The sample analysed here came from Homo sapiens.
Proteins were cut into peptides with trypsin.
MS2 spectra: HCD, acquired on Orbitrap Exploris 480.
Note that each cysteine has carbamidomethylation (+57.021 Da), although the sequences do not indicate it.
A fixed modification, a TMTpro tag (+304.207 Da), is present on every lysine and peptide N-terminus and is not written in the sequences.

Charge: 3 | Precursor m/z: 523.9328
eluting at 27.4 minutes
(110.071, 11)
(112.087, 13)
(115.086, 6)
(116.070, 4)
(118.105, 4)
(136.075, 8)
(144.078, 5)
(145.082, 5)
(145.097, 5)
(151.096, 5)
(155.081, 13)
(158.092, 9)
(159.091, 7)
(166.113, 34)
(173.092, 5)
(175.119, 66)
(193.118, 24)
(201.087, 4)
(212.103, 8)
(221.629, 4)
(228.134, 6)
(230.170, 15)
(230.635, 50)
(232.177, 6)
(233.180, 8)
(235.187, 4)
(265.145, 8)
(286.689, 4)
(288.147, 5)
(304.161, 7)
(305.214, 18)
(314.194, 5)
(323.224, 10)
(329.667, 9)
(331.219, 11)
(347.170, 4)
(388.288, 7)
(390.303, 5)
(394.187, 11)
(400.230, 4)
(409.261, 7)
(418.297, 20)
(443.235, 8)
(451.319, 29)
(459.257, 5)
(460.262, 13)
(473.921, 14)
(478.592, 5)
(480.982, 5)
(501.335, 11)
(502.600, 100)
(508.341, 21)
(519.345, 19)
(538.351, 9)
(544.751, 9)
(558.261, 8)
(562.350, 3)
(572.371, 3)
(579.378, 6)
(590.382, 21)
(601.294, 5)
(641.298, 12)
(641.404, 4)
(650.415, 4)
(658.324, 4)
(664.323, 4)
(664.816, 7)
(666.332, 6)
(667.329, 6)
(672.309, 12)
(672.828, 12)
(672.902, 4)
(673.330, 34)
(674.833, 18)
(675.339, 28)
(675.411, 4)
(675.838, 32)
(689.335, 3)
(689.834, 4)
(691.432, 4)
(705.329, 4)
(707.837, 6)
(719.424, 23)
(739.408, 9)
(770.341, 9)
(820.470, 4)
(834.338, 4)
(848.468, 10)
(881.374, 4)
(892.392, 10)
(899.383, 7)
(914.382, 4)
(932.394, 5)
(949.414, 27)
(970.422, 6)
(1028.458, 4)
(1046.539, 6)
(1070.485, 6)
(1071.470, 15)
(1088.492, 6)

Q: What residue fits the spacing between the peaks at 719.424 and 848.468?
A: The residue matching the gap of 129.044 is glutamate (E), residue mass 129.043.

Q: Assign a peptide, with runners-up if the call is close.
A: LTAEEM(ox)DERR
Posterior probability: 0.99
Other candidates: n/a

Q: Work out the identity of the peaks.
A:
502.60  precursor-CH4SO+++
175.12  y1
230.64  y3++
166.11  y2++
719.42  b4
590.38  b3
418.30  b1
519.35  b2
305.21  intact tag
112.09  imm. R-NH3
460.26  y3
331.22  y2
501.34  b2-H2O
848.47  b5
158.09  y1-NH3
558.26  y4-NH3
443.24  y3-NH3
1088.49  y9-CH4SO
288.15  y4++
314.19  y2-NH3
390.30  a1
820.47  a5
691.43  a4
221.63  y3-H2O++
658.32  y5-CH4SO
834.34  y6-NH3
689.83  b9-H2O++ iso1
572.37  b3-H2O
689.34  b9-H2O++

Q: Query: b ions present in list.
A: b1, b2, b3, b4 and b5.

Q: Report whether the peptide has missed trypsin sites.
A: The count is 1, after R9.